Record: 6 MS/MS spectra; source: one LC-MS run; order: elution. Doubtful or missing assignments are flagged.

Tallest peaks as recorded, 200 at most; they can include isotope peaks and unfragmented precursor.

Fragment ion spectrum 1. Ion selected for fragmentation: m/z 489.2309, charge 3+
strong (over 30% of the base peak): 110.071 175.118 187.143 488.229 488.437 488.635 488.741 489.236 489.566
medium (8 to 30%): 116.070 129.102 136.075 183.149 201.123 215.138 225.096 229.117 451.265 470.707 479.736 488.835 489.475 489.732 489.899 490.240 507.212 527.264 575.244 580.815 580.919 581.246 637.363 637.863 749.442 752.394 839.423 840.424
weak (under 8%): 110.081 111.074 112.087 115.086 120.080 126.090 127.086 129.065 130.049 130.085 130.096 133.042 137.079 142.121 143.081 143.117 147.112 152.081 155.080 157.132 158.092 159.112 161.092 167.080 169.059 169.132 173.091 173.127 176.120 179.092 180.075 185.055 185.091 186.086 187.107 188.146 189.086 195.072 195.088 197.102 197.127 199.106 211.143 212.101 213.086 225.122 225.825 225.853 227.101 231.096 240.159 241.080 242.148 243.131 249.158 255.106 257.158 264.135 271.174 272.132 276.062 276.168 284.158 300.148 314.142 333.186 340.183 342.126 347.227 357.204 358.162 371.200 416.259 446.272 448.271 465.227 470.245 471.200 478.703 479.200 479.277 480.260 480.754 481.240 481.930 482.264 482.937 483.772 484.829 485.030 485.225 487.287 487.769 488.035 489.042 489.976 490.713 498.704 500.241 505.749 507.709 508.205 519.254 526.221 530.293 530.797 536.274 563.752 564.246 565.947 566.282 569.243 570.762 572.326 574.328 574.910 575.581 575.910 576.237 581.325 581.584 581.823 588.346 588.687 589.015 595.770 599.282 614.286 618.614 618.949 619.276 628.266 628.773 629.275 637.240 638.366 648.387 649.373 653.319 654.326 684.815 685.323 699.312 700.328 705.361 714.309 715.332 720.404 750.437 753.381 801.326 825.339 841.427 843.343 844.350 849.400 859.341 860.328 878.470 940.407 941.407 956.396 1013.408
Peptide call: PLELGPC[+57.0215]GDGHGTR - 0.99
Modified residues: carbamidomethylation on C7; Error: -4.8 ppm
Fragment assignments:
110.071 imm(H)
111.074 imm(H) 13C
112.087 imm(R-NH3)
133.042 imm(C(cam))
158.092 y1-NH3
175.118 y1
176.120 y1 13C
183.149 a2
211.143 b2
264.135 y5²⁺
276.168 y2
333.186 y3
340.183 b3
470.245 y4
478.703 y9²⁺
479.200 y9²⁺ 13C
498.704 y10-NH3²⁺
507.212 y10²⁺
507.709 y10²⁺ 13C
527.264 y5
563.752 y11²⁺
595.770 b12²⁺
619.276 y12-H2O²⁺
628.266 y12²⁺
628.773 y12²⁺ 13C
629.275 y12²⁺ 13C2
684.815 y13²⁺
685.323 y13²⁺ 13C
699.312 y7
859.341 y8
956.396 y9
1013.408 y10

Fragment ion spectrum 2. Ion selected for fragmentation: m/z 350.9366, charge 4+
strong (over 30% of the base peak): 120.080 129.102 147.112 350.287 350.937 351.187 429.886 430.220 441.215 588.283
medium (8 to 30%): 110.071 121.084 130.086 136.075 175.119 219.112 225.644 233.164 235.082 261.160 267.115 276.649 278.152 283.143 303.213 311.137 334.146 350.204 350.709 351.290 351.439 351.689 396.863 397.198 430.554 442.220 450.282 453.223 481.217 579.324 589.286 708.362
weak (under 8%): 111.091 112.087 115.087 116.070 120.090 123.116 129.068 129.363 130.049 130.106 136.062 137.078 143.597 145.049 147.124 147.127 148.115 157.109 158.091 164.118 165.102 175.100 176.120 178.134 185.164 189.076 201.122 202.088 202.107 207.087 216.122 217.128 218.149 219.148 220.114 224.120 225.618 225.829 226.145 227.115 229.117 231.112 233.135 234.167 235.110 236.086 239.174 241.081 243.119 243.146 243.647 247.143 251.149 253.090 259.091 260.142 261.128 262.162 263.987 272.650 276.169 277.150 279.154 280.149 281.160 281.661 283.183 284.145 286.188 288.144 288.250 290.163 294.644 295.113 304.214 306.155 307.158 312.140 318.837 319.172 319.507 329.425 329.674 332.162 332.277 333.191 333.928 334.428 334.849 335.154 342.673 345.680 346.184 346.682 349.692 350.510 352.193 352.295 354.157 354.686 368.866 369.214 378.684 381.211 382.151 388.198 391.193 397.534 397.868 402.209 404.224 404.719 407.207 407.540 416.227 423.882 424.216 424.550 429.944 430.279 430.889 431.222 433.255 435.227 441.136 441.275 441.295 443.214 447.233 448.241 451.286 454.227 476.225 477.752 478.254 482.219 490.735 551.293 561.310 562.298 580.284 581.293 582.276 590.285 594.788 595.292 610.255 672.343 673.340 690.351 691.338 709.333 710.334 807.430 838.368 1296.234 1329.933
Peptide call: LVN[-17.0265]HFVEEFKR - 0.70
Fragment assignments:
110.071 imm(H)
112.087 imm(R-NH3)
120.080 imm(F)
121.084 imm(F) 13C
143.597 y2-NH3²⁺
157.109 y1-H2O
158.091 y1-NH3
175.119 y1
176.120 y1 13C
185.164 a2
224.120 b4²⁺
225.644 y3²⁺
226.145 y3²⁺ 13C
281.160 y4-H2O²⁺
281.661 y4-H2O²⁺ 13C
286.188 y2-NH3
290.163 y4²⁺
303.213 y2
304.214 y2 13C
318.837 y7³⁺
319.172 y7³⁺ 13C
319.507 y7³⁺ 13C2
345.680 y5-H2O²⁺
346.184 y5-H2O²⁺ 13C
350.937 p⁴⁺
351.187 p⁴⁺ 13C
351.439 p⁴⁺ 13C2
354.686 y5²⁺
382.151 int. N[-17.0265]HF
396.863 y9³⁺
397.198 y9³⁺ 13C
397.534 y9³⁺ 13C2
397.868 y9³⁺ 13C3
404.224 y6²⁺
429.886 y10³⁺
430.220 y10³⁺ 13C
430.554 y10³⁺ 13C2
430.889 y10³⁺ 13C3
433.255 y3-NH3
447.233 b4
448.241 b4 13C
450.282 y3
451.286 y3 13C
476.225 b8²⁺
477.752 y7²⁺
478.254 y7²⁺ 13C
481.217 int. VN[-17.0265]HF
482.219 int. VN[-17.0265]HF 13C
561.310 y4-H2O
562.298 y4-NH3
579.324 y4
594.788 y9²⁺
595.292 y9²⁺ 13C
690.351 y5-H2O
691.338 y5-NH3
708.362 y5
807.430 y6

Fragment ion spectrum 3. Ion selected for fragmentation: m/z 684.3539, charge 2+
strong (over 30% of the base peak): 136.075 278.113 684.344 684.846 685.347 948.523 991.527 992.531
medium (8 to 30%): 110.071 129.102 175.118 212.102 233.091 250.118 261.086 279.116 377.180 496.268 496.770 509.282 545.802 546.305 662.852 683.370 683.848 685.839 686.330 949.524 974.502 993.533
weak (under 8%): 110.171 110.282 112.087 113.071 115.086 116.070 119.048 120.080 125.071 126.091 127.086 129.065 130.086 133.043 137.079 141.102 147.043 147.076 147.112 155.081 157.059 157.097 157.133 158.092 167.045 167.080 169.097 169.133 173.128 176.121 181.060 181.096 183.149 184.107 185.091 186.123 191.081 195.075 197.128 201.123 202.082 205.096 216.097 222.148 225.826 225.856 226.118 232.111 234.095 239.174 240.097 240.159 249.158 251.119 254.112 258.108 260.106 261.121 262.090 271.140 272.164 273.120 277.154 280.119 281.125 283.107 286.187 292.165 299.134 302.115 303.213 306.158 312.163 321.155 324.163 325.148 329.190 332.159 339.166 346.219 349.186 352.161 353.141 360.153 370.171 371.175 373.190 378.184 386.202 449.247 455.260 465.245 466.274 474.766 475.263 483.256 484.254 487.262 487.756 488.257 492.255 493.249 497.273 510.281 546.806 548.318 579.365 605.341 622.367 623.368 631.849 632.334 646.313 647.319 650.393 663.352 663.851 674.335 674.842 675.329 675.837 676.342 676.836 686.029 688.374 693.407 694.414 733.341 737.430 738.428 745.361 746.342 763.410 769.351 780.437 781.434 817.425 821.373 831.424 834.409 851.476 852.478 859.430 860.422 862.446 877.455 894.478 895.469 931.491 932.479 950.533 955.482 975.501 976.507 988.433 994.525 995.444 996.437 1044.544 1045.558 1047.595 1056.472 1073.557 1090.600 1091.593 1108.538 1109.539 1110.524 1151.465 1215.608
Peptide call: YNVPNSAIYK[+43.0058]R - 0.90
Modified residues: carbamylation on K10; Error: -4.5 ppm
Fragment assignments:
112.087 imm(R-NH3)
136.075 imm(Y)
137.079 imm(Y) 13C
158.092 y1-NH3
169.133 int. VP-CO
175.118 y1
176.121 y1 13C
184.107 int. PN-CO
197.128 int. VP
202.082 int. NS
212.102 int. PN
249.158 int. IY-CO
250.118 a2
251.119 a2 13C
260.106 b2-H2O
261.086 b2-NH3
262.090 b2-NH3 13C
273.120 int. NSA
277.154 int. IY
278.113 b2
279.116 b2 13C
280.119 b2 13C2
281.125 int. PNS-H2O
299.134 int. PNS
329.190 y2-NH3
346.219 y2
349.186 a3
360.153 b3-NH3
370.171 int. PNSA
371.175 int. PNSA 13C
377.180 b3
378.184 b3 13C
386.202 int. NSAI
483.256 int. PNSAI
487.262 y8-H2O²⁺
487.756 y8-NH3²⁺
488.257 y8-NH3²⁺ 13C
492.255 y3-NH3
496.268 y8²⁺
496.770 y8²⁺ 13C
497.273 y8²⁺ 13C2
509.282 y3
545.802 y9²⁺
546.305 y9²⁺ 13C
546.806 y9²⁺ 13C2
605.341 y4-NH3
622.367 y4
623.368 y4 13C
646.313 int. PNSAIY
647.319 int. PNSAIY 13C
675.837 p-NH3²⁺
676.342 p-NH3²⁺ 13C
693.407 y5
694.414 y5 13C
746.342 b7
763.410 y6-NH3
780.437 y6
781.434 y6 13C
859.430 b8
877.455 y7-NH3
894.478 y7
974.502 y8-NH3
975.501 y8-NH3 13C
976.507 y8-NH3 13C2
991.527 y8
992.531 y8 13C
993.533 y8 13C2
1090.600 y9

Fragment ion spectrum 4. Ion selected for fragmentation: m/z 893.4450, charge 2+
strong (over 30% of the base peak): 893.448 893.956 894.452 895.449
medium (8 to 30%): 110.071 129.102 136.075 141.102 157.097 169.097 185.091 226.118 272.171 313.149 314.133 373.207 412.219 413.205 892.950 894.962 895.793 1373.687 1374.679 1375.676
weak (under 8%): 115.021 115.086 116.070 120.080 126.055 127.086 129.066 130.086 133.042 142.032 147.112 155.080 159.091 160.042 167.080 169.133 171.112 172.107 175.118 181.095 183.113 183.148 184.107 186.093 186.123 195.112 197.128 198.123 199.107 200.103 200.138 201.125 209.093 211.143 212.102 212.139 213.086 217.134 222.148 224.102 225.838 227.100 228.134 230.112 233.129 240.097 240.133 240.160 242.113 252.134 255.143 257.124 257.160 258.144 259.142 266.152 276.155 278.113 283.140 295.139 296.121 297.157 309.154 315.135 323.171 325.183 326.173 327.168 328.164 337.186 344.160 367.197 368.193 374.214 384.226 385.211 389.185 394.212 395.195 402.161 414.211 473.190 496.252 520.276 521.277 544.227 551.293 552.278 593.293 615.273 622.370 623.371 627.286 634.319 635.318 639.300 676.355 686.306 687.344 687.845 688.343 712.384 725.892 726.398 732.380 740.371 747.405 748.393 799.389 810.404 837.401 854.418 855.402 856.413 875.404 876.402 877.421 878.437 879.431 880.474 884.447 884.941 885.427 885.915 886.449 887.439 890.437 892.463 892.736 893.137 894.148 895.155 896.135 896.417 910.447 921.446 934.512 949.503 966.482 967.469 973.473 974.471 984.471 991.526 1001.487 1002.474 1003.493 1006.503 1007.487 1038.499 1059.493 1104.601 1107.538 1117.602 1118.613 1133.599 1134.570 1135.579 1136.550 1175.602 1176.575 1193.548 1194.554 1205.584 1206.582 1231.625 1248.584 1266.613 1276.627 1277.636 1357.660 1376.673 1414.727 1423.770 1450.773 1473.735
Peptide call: SPQVPAAQQMLNFPEK with an M+1 precursor - 0.90
Modified residues: none
Fragment assignments:
120.080 imm(F)
129.102 y1-H2O
130.086 y1-NH3
147.112 y1
157.097 a2
167.080 b2-H2O
185.091 b2
186.093 b2 13C
240.133 int. PAA
258.144 y2-H2O
276.155 y2
295.139 b3-H2O
296.121 b3-NH3
313.149 b3
325.183 int. PQV
368.193 int. PAAQ
373.207 y3
374.214 y3 13C
384.226 a4
394.212 b4-H2O
395.195 b4-NH3
412.219 b4
496.252 int. PAAQQ
520.276 y4
521.277 y4 13C
627.286 int. PAAQQM
634.319 y5
635.318 y5 13C
687.344 y12²⁺
687.845 y12²⁺ 13C
688.343 y12²⁺ 13C2
747.405 y6
878.437 y7
884.447 p-NH3²⁺
884.941 p-NH3²⁺ 13C
890.437 b9-NH3
892.950 p²⁺
893.448 p²⁺ 13C
893.956 p²⁺ 13C2
894.452 p²⁺ 13C3
1006.503 y8
1038.499 b10
1134.570 y9
1135.579 y9 13C
1205.584 y10
1206.582 y10 13C
1276.627 y11
1277.636 y11 13C
1373.687 y12
1374.679 y12 13C
1375.676 y12 13C2
1376.673 y12 13C3

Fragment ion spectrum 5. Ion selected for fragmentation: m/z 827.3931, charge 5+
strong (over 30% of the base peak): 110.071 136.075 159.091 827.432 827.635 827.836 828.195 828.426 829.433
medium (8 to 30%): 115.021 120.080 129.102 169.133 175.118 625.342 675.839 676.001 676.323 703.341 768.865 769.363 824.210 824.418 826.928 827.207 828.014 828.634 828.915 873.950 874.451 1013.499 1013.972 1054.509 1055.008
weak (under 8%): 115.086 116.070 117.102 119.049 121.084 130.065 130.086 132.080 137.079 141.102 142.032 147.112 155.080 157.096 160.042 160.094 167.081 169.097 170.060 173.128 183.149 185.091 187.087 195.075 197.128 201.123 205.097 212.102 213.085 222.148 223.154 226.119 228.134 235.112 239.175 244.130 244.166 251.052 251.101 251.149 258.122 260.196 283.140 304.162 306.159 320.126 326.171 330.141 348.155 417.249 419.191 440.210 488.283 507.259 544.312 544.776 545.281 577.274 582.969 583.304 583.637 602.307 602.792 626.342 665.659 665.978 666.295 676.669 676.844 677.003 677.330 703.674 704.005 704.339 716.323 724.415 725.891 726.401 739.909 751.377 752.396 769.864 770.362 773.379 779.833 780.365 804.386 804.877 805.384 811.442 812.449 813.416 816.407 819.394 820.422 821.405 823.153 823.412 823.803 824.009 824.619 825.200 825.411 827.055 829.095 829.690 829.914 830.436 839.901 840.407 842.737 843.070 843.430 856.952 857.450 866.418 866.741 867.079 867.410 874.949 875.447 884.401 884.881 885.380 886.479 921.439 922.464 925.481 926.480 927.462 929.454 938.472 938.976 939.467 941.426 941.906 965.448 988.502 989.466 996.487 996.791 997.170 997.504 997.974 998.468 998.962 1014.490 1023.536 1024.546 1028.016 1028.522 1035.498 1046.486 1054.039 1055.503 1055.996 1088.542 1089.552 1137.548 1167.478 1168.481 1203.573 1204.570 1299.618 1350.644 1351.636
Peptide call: NPDLHEDN[+0.9840]VTEQTHHIIIPSYAAWFDYNSVHAIER - 0.70 / NPDLHEDNVTEQ[+0.9840]THHIIIPSYAAWFDYNSVHAIER - 0.10 / N[+0.9840]PDLHEDNVTEQTHHIIIPSYAAWFDYNSVHAIER - 0.10
Fragment assignments (top candidate):
110.071 imm(H)
120.080 imm(F)
121.084 imm(F) 13C
136.075 imm(Y)
137.079 imm(Y) 13C
157.096 int. PS-CO
159.091 imm(W)
160.094 imm(W) 13C
167.081 int. PS-H2O
173.128 int. VT-CO
175.118 y1
185.091 int. PS
195.075 b2-NH3
201.123 int. VT
212.102 b2
213.085 int. PD
223.154 int. LH-CO
251.101 int. SY
251.149 int. LH
258.122 int. AW
304.162 y2
326.171 int. PDL
348.155 int. PSY
417.249 y3
419.191 int. PSYA
440.210 b4
488.283 y4
544.776 y9²⁺
545.281 y9²⁺ 13C
577.274 b5
625.342 y5
626.342 y5 13C
703.341 b18³⁺
703.674 b18³⁺ 13C
704.005 b18³⁺ 13C2
704.339 b18³⁺ 13C3
724.415 y6
751.377 y19³⁺
768.865 y12²⁺
769.363 y12²⁺ 13C
769.864 y12²⁺ 13C2
770.362 y12²⁺ 13C3
804.386 y13²⁺
811.442 y7
812.449 y7 13C
823.803 p-H2O⁵⁺
824.009 p-H2O⁵⁺ 13C
824.210 p-H2O⁵⁺ 13C2
824.418 p-H2O⁵⁺ 13C3
839.901 y14²⁺
840.407 y14²⁺ 13C
842.737 b22³⁺
843.070 b22³⁺ 13C
866.418 b23³⁺
884.881 b15²⁺
885.380 b15²⁺ 13C
921.439 y15²⁺
925.481 y8
926.480 y8 13C
941.426 b16²⁺
997.974 b17²⁺
998.468 b17²⁺ 13C
998.962 b17²⁺ 13C2
1054.509 b18²⁺
1055.008 b18²⁺ 13C
1055.503 b18²⁺ 13C2
1055.996 b18²⁺ 13C3
1088.542 y9
1089.552 y9 13C
1137.548 b20-H2O²⁺
1203.573 y10
1204.570 y10 13C
1350.644 y11
1351.636 y11 13C

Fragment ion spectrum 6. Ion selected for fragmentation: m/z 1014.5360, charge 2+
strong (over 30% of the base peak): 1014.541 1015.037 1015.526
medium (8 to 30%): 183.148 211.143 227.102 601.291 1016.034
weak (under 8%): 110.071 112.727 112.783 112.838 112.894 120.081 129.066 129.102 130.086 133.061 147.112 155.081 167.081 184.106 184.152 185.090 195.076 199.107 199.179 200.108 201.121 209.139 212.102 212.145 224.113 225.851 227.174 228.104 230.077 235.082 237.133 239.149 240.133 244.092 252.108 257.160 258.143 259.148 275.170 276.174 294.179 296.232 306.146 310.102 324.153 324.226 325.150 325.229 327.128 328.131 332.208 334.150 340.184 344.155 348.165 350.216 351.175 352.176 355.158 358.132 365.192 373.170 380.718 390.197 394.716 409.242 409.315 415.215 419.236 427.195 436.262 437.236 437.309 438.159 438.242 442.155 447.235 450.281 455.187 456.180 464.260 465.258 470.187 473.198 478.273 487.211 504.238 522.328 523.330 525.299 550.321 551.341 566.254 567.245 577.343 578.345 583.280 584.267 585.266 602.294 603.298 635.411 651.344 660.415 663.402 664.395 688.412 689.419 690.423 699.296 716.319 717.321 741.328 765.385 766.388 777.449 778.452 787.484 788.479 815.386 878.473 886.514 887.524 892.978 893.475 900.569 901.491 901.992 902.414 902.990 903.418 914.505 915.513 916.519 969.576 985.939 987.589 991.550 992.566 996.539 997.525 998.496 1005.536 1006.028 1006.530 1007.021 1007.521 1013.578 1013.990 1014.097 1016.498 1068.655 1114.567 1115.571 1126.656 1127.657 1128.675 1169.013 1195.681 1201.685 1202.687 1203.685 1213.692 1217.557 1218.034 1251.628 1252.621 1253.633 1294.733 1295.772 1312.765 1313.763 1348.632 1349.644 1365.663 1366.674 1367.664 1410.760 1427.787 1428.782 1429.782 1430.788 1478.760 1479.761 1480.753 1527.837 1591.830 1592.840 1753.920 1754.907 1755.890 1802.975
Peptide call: PEPIIINHVISVDPNDQK - 0.99
Modified residues: none; Error: -5.6 ppm
Fragment assignments:
110.071 imm(H)
129.102 y1-H2O
130.086 y1-NH3
147.112 y1
183.148 int. PI-CO
184.106 int. PN-CO
184.152 int. PI-CO 13C
199.107 a2
199.179 int. II-CO
200.108 a2 13C
201.121 int. IS
209.139 int. HV-CO
211.143 int. PI
212.102 int. PN
212.145 int. PI 13C
224.113 int. NH-CO
227.102 b2
227.174 int. II
228.104 b2 13C
230.077 int. ND
237.133 int. HV
244.092 int. DQ
252.108 int. NH
257.160 y2-H2O
258.143 y2-NH3
259.148 y2-NH3 13C
275.170 y2
276.174 y2 13C
306.146 b3-H2O
324.153 b3
324.226 int. PII
325.229 int. PII 13C
327.128 int. DPN
328.131 int. DPN 13C
340.184 int. EPI
350.216 int. HVI
351.175 int. NHV
352.176 int. NHV 13C
358.132 int. NDQ
365.192 int. INH
373.170 y3-NH3
390.197 y3
409.242 a4
415.215 int. ISVD
437.236 b4
437.309 int. PIII
438.242 b4 13C
442.155 int. DPND
455.187 int. PNDQ
464.260 int. INHV
465.258 int. INHV 13C
478.273 int. IINH
487.211 y4-NH3
504.238 y4
522.328 a5
523.330 a5 13C
550.321 b5
583.280 y5-H2O
584.267 y5-NH3
585.266 y5-NH3 13C
601.291 y5
602.294 y5 13C
603.298 y5 13C2
635.411 a6
663.402 b6
688.412 int. PIIINH
689.419 int. PIIINH 13C
690.423 int. PIIINH 13C2
699.296 y6-NH3
716.319 y6
717.321 y6 13C
777.449 b7
778.452 b7 13C
815.386 y7
886.514 a8
887.524 a8 13C
892.978 y16-NH3²⁺
893.475 y16-NH3²⁺ 13C
901.491 y16²⁺
901.992 y16²⁺ 13C
902.414 y8
903.418 y8 13C
914.505 b8
915.513 b8 13C
916.519 b8 13C2
996.539 b9-NH3
1005.536 p-H2O²⁺
1006.028 p-NH3²⁺
1006.530 p-NH3²⁺ 13C
1014.541 p²⁺
1015.037 p²⁺ 13C
1114.567 y10
1115.571 y10 13C
1126.656 b10
1127.657 b10 13C
1195.681 b11-H2O
1213.692 b11
1251.628 y11
1252.621 y11 13C
1253.633 y11 13C2
1294.733 b12-H2O
1312.765 b12
1313.763 b12 13C
1348.632 y12-NH3
1349.644 y12-NH3 13C
1365.663 y12
1366.674 y12 13C
1410.760 b13-NH3
1427.787 b13
1428.782 b13 13C
1429.782 b13 13C2
1430.788 b13 13C3
1478.760 y13
1479.761 y13 13C
1480.753 y13 13C2
1591.830 y14
1592.840 y14 13C
1753.920 b16

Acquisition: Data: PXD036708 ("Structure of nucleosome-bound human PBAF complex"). The analysed material came from Homo sapiens. Sample details: strain: Expi293F; material: purified recombinant PBAF complex bound to acetylated nucleosome; treatment: DSS cross-linking with ADP-BeF3. Digestion: trypsin. Acquisition: HCD on Q Exactive.